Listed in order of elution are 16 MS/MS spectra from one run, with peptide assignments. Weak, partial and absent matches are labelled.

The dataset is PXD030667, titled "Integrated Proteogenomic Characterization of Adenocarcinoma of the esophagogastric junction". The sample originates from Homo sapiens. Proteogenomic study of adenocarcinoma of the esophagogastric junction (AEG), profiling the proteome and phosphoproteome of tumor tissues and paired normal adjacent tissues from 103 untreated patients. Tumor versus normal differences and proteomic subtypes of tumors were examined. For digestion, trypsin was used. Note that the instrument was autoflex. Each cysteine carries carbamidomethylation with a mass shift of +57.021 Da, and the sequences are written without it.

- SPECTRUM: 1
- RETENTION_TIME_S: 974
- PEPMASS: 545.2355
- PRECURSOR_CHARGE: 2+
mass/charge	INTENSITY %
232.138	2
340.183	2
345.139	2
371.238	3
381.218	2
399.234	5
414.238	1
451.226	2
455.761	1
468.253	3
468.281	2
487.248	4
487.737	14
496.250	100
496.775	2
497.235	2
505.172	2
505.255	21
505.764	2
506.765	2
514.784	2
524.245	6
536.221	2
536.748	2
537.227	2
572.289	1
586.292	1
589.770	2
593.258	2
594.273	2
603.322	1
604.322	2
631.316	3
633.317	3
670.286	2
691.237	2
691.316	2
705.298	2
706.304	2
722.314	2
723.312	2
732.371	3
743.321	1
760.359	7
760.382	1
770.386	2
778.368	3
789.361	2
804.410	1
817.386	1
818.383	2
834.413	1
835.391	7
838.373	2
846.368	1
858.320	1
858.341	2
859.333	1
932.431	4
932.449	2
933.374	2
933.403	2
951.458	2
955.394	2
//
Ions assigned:
y2 +GR: 232.138
y4 +YE: 524.245
y5 +S[Phospho]: 691.237
y7 +IE: 933.374
b3 +RIE: 399.234
b6 +S[Phospho]YE: 858.341
y5-H3PO4: 593.258
y6-H3PO4: 722.314
y7-H3PO4: 835.391
b3-H2O: 381.218
b4-H3PO4: 468.253
b5-H3PO4: 631.316
b6-H3PO4: 760.359
b7-H3PO4: 817.386
a3: 371.238
parent-H3PO4++: 496.250
Proposed peptide: RIES[Phospho]YEGR, probability 99%
Backbone bonds with an ion: 4 of 7 | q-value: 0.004 | Protein match: STARD3 N-terminal-like protein (STARD3NL, O95772) | Order not shown by the fragments: I2-E3, Y5-E6, G7-R8

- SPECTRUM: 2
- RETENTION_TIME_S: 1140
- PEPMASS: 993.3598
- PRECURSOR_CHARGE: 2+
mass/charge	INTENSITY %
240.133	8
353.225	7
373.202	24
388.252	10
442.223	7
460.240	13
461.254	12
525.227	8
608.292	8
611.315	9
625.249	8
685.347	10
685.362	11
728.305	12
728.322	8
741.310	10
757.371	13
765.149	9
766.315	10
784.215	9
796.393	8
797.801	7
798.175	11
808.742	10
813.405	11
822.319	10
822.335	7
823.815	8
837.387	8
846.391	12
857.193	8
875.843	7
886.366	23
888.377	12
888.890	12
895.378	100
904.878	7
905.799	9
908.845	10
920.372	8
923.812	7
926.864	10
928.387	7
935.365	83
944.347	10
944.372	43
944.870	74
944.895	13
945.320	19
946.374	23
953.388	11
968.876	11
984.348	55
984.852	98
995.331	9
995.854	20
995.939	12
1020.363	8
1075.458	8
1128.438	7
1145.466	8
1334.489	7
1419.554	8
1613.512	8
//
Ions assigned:
y3 +PEK: 373.202
y4 +S: 460.240
y7 +GPA: 685.347
y8 +Q: 813.405
b14: 1613.512
y4-H2O: 442.223
parent-H3PO4++: 944.372
parent-H2O++: 984.348
parent-NH3++: 984.852
parent-H3PO4++ isotope: 944.870
Proposed peptide: ELKS[Phospho]DAS[Phospho]S[Phospho]DQGPASPEK, probability 30%

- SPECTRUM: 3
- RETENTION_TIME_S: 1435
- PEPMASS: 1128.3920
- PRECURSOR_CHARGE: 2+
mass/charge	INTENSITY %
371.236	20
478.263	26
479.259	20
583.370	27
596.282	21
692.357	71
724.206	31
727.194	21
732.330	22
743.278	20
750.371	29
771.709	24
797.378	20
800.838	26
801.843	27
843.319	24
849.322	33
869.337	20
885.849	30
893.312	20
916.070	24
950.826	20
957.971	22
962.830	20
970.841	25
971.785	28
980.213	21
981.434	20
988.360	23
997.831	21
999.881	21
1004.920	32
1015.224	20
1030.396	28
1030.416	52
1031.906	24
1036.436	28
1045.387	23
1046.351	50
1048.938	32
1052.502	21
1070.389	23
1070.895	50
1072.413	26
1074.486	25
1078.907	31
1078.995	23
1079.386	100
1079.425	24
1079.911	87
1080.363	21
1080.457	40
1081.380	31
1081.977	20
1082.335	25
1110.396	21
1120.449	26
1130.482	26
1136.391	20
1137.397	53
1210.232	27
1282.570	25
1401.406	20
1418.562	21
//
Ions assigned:
y4: 478.263
y6 +VD: 692.357
y9 +TCV: 1052.502
y15-H3PO4++: 893.312
y16-H3PO4++: 950.826
b6-H3PO4: 724.206
parent-H3PO4++: 1079.425
Proposed peptide: KEDDS[Phospho]S[Phospho]QSS[Phospho]TCVVDTTTR, probability 30%; or KEDDS[Phospho]SQS[Phospho]S[Phospho]TCVVDTTTR, probability 25%; or KEDDSS[Phospho]QS[Phospho]S[Phospho]TCVVDTTTR, probability 20%; or KEDDS[Phospho]S[Phospho]QS[Phospho]STCVVDTTTR, probability 5%
The doubt is over which residue is modified.
Protein match: Transmembrane protein 201 (TMEM201, Q5SNT2)

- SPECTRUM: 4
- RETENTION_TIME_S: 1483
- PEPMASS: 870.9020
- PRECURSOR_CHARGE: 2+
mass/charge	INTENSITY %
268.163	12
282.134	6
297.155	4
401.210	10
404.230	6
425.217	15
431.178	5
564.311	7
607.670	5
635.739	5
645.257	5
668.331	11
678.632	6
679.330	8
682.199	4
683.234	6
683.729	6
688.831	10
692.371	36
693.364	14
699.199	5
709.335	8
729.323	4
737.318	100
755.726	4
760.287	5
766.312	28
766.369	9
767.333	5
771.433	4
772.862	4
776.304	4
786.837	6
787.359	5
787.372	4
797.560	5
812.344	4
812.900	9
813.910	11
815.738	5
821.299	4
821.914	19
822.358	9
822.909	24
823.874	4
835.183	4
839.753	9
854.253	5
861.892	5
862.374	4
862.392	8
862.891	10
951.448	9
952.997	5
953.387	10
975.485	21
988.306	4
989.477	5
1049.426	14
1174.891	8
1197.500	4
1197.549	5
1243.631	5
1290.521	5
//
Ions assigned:
y3 +PER: 401.210
y6 +PST[Phospho]: 766.312
y9 +PAD: 1049.426
y13++: 737.318
b3 +PAV: 268.163
b6 +PAQ: 564.311
b7 +Q: 692.371
b10 +PAD: 975.485
y6-H3PO4: 668.331
y9-H3PO4: 951.448
parent-H3PO4++: 821.914
parent-H2O++: 861.892
parent-NH3++: 862.392
int(PAQ): 297.155
parent-NH3++ isotope: 862.891
Proposed peptide: PAVPAQQPADPST[Phospho]PER, probability 50%; or PAVPAQQPADPS[Phospho]TPER, probability 25%
The doubt is over which residue is modified.

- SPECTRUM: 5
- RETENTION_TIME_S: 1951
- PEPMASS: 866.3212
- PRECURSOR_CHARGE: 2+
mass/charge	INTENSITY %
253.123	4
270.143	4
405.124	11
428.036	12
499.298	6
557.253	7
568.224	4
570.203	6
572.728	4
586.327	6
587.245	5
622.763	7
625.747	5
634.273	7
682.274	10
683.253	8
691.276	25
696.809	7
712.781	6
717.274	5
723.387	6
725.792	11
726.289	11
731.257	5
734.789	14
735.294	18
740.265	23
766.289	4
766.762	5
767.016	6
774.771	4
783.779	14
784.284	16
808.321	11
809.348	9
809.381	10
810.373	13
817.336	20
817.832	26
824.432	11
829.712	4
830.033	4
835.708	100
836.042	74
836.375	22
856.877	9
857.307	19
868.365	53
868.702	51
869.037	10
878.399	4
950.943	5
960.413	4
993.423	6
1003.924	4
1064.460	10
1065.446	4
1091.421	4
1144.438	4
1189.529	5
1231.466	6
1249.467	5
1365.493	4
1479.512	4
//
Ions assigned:
y5: 570.203
b7: 809.381
b11: 1249.467
b13 +DD: 1479.512
b13++: 740.265
b14++ +S: 783.779
y13-H3PO4++: 717.274
b3-H2O: 270.143
b8-H3PO4: 878.399
b9-H3PO4: 993.423
b10-H3PO4: 1064.460
b10-H2O: 1144.438
b11-H2O: 1231.466
b13-H3PO4++: 691.276
b13-H2O++: 731.257
b14-H3PO4++: 734.789
b14-H2O++: 774.771
parent-H3PO4++: 817.336
parent-H2O++: 857.307
int(SDDS): 405.124
b14-H3PO4++ isotope: 735.294
b14++ isotope: 784.284
parent-H3PO4++ isotope: 817.832
Proposed peptide: LSSSDRYS[Phospho]DASDDSF, probability 80%; or LSS[Phospho]SDRYSDASDDSF, probability 10%; or LSSS[Phospho]DRYSDASDDSF, probability 5%
The doubt is over which residue is modified.
Protein match: CTP synthase 2 (CTPS2, Q9NRF8)

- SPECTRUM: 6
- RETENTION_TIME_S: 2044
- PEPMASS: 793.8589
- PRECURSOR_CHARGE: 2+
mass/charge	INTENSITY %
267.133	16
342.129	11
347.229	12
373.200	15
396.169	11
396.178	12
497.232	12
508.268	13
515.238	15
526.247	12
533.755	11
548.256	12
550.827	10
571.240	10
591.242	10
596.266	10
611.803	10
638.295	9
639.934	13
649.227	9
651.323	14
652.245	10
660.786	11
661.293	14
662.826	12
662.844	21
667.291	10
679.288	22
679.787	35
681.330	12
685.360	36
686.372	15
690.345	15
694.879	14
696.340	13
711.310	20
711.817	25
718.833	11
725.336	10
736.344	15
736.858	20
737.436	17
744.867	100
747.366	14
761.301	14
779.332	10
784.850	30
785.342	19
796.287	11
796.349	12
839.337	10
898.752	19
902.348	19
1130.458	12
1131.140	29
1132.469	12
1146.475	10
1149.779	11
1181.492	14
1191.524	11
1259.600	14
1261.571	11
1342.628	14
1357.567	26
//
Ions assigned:
y2 +TF: 267.133
y3 +E: 396.178
y5 +LE: 638.295
y7 +PS[Phospho]: 902.348
y11: 1357.567
y11++: 679.288
b6: 685.360
b10: 1191.524
b10++: 596.266
b11++ +E: 660.786
b12++ +T: 711.310
y11-H3PO4: 1259.600
b11-H3PO4++: 611.803
parent-H3PO4++: 744.867
parent-H2O++: 784.850
parent-NH3++: 785.342
b11++ isotope: 661.293
y11++ isotope: 679.787
b12++ isotope: 711.817
Proposed peptide: KTPDSRPS[Phospho]LEETF, probability 95%
Backbone bonds with an ion: 6 of 12 | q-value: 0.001 | Protein match: Cell division cycle protein 16 homolog (CDC16, Q13042) | Order not shown by the fragments: K1-T2, P3-R6, P7-S8, L9-E10

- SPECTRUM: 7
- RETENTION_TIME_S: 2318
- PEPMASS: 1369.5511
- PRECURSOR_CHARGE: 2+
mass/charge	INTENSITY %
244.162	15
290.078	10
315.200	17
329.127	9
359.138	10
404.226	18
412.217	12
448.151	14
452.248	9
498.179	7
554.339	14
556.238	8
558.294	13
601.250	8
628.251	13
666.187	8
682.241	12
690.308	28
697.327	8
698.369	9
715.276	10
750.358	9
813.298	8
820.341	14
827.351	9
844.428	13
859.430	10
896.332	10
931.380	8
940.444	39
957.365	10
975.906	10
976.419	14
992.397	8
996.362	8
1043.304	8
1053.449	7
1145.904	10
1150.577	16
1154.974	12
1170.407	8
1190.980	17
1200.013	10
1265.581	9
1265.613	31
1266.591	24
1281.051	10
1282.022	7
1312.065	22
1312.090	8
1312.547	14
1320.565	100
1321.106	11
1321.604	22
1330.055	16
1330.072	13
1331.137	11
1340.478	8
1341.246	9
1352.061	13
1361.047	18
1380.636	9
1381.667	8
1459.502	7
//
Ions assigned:
y2 +PK: 244.162
y3 +A: 315.200
y6 +MED: 690.308
b8: 940.444
b10 +PL: 1150.577
b11 +D: 1265.613
b12 +D: 1380.636
y4-H2O: 412.217
y8-NH3: 931.380
y11-H2O: 1340.478
b17-H3PO4++: 975.906
parent-H3PO4++: 1320.565
parent-NH3++: 1361.047
Proposed peptide: SRPQIDENPLDDNS[Phospho]EEEMEDAPK, probability 90%
Backbone bonds with an ion: 7 of 22 | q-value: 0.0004 | Protein match: DnaJ homolog subfamily C member 21 (DNAJC21, Q5F1R6) | Order not shown by the fragments: S1-N8, P9-L10, N13-E17, M18-D20, P22-K23

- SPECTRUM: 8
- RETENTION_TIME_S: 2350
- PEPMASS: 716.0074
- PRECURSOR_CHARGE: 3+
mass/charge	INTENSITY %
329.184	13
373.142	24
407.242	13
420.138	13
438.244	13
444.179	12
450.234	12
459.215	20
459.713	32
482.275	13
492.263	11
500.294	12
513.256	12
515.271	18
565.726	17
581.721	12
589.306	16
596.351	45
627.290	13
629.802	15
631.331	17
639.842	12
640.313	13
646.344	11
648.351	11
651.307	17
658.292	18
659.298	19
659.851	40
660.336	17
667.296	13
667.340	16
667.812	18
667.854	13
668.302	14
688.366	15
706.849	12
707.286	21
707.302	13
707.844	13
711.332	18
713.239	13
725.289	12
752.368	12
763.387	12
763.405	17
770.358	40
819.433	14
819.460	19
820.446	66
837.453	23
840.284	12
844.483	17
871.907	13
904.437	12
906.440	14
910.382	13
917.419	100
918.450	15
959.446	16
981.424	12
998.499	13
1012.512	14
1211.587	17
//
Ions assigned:
y6: 596.351
y9 +PGS[Phospho]: 917.419
y9++: 459.215
b9: 770.358
y5-NH3: 482.275
y9-H3PO4: 819.460
y10-H2O: 998.499
y14-H3PO4++: 639.842
b9-H2O: 752.368
b14-H2O: 1211.587
Proposed peptide: LAAGGEEAAATTSVPGS[Phospho]PGLPGR, probability 60%

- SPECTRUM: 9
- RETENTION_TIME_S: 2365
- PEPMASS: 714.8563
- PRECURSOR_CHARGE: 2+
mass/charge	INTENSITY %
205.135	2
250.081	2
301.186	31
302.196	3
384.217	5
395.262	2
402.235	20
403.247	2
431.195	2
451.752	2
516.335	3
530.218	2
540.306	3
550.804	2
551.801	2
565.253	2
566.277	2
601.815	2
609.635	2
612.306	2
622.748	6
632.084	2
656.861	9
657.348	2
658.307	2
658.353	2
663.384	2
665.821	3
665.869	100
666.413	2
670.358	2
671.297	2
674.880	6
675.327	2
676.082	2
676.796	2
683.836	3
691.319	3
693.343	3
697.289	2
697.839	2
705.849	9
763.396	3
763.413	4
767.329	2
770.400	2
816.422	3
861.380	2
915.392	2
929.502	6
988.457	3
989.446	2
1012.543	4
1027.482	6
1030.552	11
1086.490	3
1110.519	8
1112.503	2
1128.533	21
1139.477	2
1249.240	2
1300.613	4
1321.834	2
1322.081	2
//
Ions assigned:
y3 +PGK: 301.186
y4 +T: 402.235
y9: 1086.490
y11 +TI: 1300.613
b6: 767.329
b8 +FL: 1027.482
b9 +T: 1128.533
y4-H2O: 384.217
y11-H3PO4++: 601.815
b5-H3PO4: 540.306
b7-H3PO4: 816.422
b8-H3PO4: 929.502
b9-H3PO4: 1030.552
b9-H2O: 1110.519
parent-H3PO4++: 665.869
parent-H2O++: 705.849
Proposed peptide: KTIS[Phospho]QEFLTPGK, probability 95%; or KT[Phospho]ISQEFLTPGK, probability 5%
The doubt is over which residue is modified.
Backbone bonds with an ion: 5 of 11 | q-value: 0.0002 | Protein match: Nexilin (NEXN, Q0ZGT2) | Order not shown by the fragments: T2-I3, S4-E6, F7-L8, P10-K12

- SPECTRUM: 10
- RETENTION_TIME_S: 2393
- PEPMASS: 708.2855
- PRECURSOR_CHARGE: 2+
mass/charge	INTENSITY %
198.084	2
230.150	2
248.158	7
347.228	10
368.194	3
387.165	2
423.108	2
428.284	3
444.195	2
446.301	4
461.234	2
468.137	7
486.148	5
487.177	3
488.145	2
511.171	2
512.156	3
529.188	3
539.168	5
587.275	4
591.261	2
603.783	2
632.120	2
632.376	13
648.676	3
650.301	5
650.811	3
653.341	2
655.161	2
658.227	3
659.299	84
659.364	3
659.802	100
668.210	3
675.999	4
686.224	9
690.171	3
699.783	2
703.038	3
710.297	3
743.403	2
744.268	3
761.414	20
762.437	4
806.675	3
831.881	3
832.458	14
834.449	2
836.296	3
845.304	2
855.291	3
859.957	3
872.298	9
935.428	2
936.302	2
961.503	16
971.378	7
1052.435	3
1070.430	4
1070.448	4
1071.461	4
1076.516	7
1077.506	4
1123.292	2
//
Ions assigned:
y2 +TK: 248.158
y3 +V: 347.228
y4 +V: 446.301
y5 +W: 632.376
y6 +E: 761.414
y7 +A: 832.458
y8 +E: 961.503
y9 +D: 1076.516
b6: 655.161
y2-H2O: 230.150
y4-H2O: 428.284
y6-H2O: 743.403
y10-H2O++: 587.275
b5-H3PO4: 486.148
b7-H3PO4: 686.224
b8-H3PO4: 872.298
b9-H3PO4: 971.378
b10-H3PO4: 1070.448
parent-H3PO4++: 659.299
parent-NH3++: 699.783
int(AEW): 387.165
parent-H3PO4++ isotope: 659.802
Proposed peptide: GS[Phospho]DDEAEWVVTK, probability 99%
Backbone bonds with an ion: 8 of 11 | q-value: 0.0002 | Protein match: EH domain-containing protein 2 (EHD2, Q9NZN4) | Order not shown by the fragments: G1-D3, T11-K12

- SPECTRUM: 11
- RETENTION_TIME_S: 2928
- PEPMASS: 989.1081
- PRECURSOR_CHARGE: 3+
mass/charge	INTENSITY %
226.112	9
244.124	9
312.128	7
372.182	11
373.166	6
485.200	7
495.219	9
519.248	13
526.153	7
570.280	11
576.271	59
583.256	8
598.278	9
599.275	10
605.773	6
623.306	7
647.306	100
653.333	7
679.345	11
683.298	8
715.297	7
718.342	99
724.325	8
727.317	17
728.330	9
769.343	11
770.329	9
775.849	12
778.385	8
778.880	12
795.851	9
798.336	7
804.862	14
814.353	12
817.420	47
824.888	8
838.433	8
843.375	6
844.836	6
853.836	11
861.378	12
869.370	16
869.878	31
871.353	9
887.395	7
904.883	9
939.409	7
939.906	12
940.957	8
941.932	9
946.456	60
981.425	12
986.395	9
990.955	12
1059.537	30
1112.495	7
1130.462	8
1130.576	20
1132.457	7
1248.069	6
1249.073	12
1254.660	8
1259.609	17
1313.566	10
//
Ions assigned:
y5: 519.248
y6 +G: 576.271
y7 +A: 647.306
y8 +A: 718.342
y9 +V: 817.420
y10 +E: 946.456
y11 +I: 1059.537
y12 +A: 1130.576
y13 +E: 1259.609
y16++ +PQA: 778.385
b3 +VSG: 244.124
b4 +E: 373.166
b6 +PQ: 598.278
b7 +Q[Deamidated]: 727.317
y26-H3PO4++: 1248.069
a6: 570.280
y16++ isotope: 778.880
Proposed peptide: VSGEPQQ[Deamidated]S[Phospho]GDGSLSPQAEAIEVAAGESAGR, probability 45%; or VSGEPQQSGDGSLS[Phospho]PQAEAIEVAAGESAGR via the M+1 peak, probability 15%; or VSGEPQ[Deamidated]QS[Phospho]GDGSLSPQAEAIEVAAGESAGR, probability 15%; or VSGEPQQS[Phospho]GDGSLSPQ[Deamidated]AEAIEVAAGESAGR, probability 5%

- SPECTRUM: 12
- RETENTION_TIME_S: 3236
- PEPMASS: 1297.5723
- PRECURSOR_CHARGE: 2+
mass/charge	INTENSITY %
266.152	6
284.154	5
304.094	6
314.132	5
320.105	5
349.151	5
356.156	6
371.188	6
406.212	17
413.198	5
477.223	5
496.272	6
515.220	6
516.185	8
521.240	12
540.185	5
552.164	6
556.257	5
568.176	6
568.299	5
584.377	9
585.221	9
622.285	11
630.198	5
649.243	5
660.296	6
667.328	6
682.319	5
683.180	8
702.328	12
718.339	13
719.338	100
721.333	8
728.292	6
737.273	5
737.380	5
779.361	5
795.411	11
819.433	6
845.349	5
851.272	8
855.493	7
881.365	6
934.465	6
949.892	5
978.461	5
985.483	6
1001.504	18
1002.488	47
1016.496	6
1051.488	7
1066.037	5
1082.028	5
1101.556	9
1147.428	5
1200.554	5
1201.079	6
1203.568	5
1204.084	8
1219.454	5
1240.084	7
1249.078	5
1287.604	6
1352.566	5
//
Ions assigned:
y4: 406.212
y10: 1001.504
b4: 356.156
b5 +C: 516.185
b6 +S[Phospho]: 683.180
b8 +PA: 851.272
b9-H3PO4: 881.365
b11-H2O: 1147.428
Proposed peptide: PGSNCS[Phospho]PAQSVLSEVPSVPTNGMAK, probability 85%
Backbone bonds with an ion: 6 of 24 | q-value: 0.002 | Protein match: Ubiquitin-like modifier-activating enzyme 1 (UBA1, P22314) | Order not shown by the fragments: P1-N4, P7-A8, Q9-V15, P16-N21, G22-K25

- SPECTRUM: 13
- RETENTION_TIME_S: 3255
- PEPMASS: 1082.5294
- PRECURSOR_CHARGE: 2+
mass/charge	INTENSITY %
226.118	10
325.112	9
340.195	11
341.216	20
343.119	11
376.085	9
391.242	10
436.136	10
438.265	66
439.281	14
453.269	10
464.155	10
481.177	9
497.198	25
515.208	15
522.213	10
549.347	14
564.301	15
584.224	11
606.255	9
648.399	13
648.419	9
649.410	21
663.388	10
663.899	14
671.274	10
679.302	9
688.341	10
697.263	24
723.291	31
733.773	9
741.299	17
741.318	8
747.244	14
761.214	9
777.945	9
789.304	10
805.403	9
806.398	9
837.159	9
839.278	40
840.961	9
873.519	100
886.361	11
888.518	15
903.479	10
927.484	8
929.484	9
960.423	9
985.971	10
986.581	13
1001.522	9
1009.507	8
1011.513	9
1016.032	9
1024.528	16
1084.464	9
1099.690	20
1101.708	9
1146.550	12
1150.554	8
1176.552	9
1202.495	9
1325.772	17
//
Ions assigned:
y3 +PPK: 341.216
y4 +P: 438.265
y6 +PL: 648.399
y9 +PGA: 873.519
y10 +L: 986.581
y11 +L: 1099.690
y13 +PE: 1325.772
y13++: 663.388
b8: 839.278
b6-H3PO4: 515.208
b8-H3PO4: 741.299
int(PGA): 226.118
int(PELL): 453.269
Proposed peptide: ATGDTS[Phospho]PEPELLPGAPLPPPK, probability 75%; or ATGDT[Phospho]SPEPELLPGAPLPPPK, probability 15%
The doubt is over which residue is modified.
Protein match: Eukaryotic translation initiation factor 3 subunit G (EIF3G, O75821)

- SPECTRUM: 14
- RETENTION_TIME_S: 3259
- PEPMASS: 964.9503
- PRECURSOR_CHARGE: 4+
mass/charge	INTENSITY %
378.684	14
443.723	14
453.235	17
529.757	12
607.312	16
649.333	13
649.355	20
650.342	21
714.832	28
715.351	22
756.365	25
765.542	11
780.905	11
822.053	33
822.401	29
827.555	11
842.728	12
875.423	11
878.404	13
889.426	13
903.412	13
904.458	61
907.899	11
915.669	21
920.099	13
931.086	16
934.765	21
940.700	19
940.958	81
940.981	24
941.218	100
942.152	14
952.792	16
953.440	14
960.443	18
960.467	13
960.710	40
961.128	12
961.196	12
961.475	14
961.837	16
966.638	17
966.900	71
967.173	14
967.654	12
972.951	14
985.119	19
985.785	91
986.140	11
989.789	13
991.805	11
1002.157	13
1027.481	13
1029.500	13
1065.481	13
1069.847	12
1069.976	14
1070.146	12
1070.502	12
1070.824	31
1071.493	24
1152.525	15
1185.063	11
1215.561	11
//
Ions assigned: no ion series assigned
Proposed peptide: unknown

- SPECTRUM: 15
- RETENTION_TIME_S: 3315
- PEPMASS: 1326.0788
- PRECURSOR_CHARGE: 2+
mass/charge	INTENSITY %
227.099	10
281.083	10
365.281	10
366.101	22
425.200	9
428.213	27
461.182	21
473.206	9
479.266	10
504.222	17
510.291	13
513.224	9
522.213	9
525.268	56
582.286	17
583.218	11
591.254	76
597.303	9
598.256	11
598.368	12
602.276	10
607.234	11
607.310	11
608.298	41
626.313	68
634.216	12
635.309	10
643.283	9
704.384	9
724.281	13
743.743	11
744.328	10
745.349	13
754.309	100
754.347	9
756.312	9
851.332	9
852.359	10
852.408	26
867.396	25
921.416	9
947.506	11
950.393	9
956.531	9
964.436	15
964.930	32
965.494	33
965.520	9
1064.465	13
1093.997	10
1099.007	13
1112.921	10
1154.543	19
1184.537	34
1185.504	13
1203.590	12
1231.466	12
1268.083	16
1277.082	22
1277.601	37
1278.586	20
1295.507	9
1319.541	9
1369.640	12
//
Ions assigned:
y4: 504.222
y5 +S: 591.254
y6 +Y: 754.309
y7 +I: 867.396
y10 +PGY: 1184.537
y17++: 964.436
b7: 724.281
b9 +PE: 950.393
y21-H3PO4++: 1154.543
b5-H3PO4: 428.213
b6-H3PO4: 525.268
b7-H3PO4: 626.313
b9-H3PO4: 852.408
b10-H3PO4: 965.494
b14-H3PO4: 1369.640
parent-H3PO4++: 1277.082
int(PTPE): 425.200
y17++ isotope: 964.930
Proposed peptide: SSAIS[Phospho]PTPEISSETPGYIYSSNFH, probability 70%; or S[Phospho]SAISPTPEISSETPGYIYSSNFH, probability 15%
The doubt is over which residue is modified.
Protein match: Sorbin and SH3 domain-containing protein 1 (SORBS1, Q9BX66)

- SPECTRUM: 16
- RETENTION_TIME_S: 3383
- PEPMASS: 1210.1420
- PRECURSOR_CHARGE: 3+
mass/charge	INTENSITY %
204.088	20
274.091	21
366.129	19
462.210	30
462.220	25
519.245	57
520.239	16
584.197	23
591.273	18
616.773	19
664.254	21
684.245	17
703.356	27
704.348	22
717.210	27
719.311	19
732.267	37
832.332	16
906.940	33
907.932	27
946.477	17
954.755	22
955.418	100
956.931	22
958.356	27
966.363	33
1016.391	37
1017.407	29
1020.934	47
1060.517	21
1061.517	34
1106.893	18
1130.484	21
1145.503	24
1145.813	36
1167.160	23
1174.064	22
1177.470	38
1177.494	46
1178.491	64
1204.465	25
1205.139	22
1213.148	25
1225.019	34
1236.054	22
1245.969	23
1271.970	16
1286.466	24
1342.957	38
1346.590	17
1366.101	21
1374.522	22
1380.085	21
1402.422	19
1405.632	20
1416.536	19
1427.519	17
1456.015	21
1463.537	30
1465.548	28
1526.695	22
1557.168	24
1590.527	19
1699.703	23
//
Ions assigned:
y4: 462.220
y5 +G: 519.245
y7 +LA: 703.356
y10 +DEI: 1060.517
y15: 1699.703
y17++ +PI: 955.418
b7: 832.332
b15: 1590.527
b26++: 1463.537
y21-H3PO4++: 1145.503
b9-H3PO4: 958.356
parent-H3PO4+++: 1177.494
parent-NH3+++: 1204.465
Proposed peptide: LDDAHS[Phospho]LGS[Phospho]GAGEGYEPIS[Phospho]DDELDEILAGDAEK, probability 55%; or LDDAHS[Phospho]LGSGAGEGY[Phospho]EPIS[Phospho]DDELDEILAGDAEK, probability 15%
The doubt is over which residue is modified.